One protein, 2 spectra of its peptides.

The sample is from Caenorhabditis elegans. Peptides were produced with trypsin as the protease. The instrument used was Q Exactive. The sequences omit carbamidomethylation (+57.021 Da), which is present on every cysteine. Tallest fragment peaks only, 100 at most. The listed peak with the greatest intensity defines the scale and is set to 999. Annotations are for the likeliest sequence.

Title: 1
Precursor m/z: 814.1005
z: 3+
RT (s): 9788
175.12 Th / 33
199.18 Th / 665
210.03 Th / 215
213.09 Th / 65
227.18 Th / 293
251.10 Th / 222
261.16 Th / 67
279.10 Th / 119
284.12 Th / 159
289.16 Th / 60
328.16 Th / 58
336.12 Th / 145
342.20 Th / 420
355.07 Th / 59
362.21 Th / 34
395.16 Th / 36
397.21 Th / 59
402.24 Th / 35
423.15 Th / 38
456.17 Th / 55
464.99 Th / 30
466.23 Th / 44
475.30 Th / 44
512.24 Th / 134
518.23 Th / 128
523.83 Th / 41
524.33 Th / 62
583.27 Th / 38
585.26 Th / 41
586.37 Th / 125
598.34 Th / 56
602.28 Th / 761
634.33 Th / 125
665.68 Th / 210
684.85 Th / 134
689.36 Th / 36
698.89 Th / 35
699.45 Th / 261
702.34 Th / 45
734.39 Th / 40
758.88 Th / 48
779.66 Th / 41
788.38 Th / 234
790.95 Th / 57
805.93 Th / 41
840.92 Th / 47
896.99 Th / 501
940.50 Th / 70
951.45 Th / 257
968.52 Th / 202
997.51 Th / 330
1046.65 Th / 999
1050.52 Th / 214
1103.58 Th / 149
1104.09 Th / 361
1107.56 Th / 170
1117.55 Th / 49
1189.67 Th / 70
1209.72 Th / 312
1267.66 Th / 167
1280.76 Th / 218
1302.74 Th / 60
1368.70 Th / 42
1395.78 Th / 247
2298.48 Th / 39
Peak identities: 1046.65 = y9; 199.18 = a2; 342.20 = b3; 1209.72 = y10; 227.18 = b2; 699.45 = y6; 1395.78 = y12; 251.10 = int DY-CO; 1280.76 = y11; 968.52 = y18++; 1107.56 = y20++; 284.12 = int PDA; 336.12 = int DYG; 512.24 = int PDALD; 586.37 = y5; 279.10 = int DY; 213.09 = int PD; 289.16 = y2; 397.21 = int PDAL; 475.30 = y8++; 523.83 = y9++; 423.15 = int DYGS; 583.27 = int PDALDA; 402.24 = y3; 175.12 = y1
Peptide candidates:
1. LIDYGSPDALDAYPHILALINR [confident, 99%]

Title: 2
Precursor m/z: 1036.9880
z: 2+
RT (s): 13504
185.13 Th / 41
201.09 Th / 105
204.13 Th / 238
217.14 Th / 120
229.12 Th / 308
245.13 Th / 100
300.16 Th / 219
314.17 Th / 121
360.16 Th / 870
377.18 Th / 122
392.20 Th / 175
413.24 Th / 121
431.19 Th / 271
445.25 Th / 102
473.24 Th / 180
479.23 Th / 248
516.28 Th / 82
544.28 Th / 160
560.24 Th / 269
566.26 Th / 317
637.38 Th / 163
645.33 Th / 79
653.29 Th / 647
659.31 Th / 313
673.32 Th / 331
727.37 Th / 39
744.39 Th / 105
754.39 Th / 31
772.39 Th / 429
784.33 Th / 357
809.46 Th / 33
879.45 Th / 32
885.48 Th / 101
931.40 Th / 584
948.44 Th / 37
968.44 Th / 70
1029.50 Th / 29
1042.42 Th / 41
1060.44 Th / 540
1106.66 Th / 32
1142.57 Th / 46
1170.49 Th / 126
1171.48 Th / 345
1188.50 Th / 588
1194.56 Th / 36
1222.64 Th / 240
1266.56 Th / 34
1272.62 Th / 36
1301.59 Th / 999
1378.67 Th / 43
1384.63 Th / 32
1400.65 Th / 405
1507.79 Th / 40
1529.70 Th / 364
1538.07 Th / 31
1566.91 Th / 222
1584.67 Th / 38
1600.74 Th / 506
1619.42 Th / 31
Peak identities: 1301.59 = y12; 360.16 = b3; 653.29 = y7; 1188.50 = y11; 931.40 = y9; 1060.44 = y10; 1600.74 = y15; 772.39 = b7; 1400.65 = y13; 1529.70 = y14; 784.33 = y8; 1171.48 = y11-NH3; 673.32 = b6; 566.26 = y6; 229.12 = b2; 431.19 = int DMIA; 479.23 = y5; 204.13 = y2; 300.16 = int AEV; 473.24 = b4; 392.20 = y4; 544.28 = b5; 1170.49 = y11-H2O; 413.24 = int IAEV; 314.17 = int IAE; 217.14 = int MI-CO; 744.39 = a7; 201.09 = int AE; 445.25 = a4; 885.48 = b8; 245.13 = int MI; 516.28 = a5; 645.33 = a6; 1142.57 = b10; 1042.42 = y10-H2O; 185.13 = int IA; 1272.62 = b11-NH3; 754.39 = b7-H2O
Peptide candidates:
1. LDMIAEVIQEFMSSSGMGK [confident, 99%]

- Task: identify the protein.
  Probable glutathione S-transferase gst-36 (gst-36, Q09607).

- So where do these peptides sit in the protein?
  LDMIAEVIQEFMSSSGMGK (88-106), LIDYGSPDALDAYPHILALINR (170-191).

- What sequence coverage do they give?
  Of 210 residues, they cover 41 (20%).